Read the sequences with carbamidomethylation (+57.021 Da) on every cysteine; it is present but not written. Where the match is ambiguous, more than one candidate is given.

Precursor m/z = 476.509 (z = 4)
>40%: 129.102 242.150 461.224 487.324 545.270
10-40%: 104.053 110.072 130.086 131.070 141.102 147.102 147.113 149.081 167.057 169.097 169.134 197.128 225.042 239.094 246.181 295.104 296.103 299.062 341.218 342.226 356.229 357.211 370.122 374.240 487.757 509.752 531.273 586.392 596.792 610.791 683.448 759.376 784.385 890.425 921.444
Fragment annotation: 147.113 [y(1) +K], 246.181 [y(2) +V], 374.240 [y(3) +Q], 487.324 [y(4) +L], 586.392 [y(5) +V], 683.448 [y(6) +P], 342.226 [y(6)²⁺], 784.385 [b(7)], 921.444 [b(8) +H], 461.224 [b(8)²⁺], 509.752 [b(9)²⁺ +P], 545.270 [b(10)²⁺ +A], 610.791 [b(11)²⁺ +M], 129.102 [y(1)-H2O], 130.086 [y(1)-NH3], 356.229 [y(3)-H2O], 357.211 [y(3)-NH3], 141.102 [int(PA-CO)], 169.097 [int(PA)], 169.134 [int(PV-CO)], 197.128 [int(PV)], 242.150 [int(LQ)], 341.218 [int(VLQ)], 104.053 [Imm-M], 110.072 [Imm-H]
Top hit: DSKPNELHPAMPVLQVK (confidence 99%)
Modified residues: none; Share of listed intensity explained: 72%; Bond coverage: 10 of 16; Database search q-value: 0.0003; Measured neutral mass: 1902.007 Da

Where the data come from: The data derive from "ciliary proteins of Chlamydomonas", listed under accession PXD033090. The sample originates from Chlamydomonas reinhardtii. Recorded for this sample: strain: 21gr (CC-1690, mt+); genotype: wild type; material: cilia. Enzyme: trypsin. Acquired on Q Exactive HF with HCD.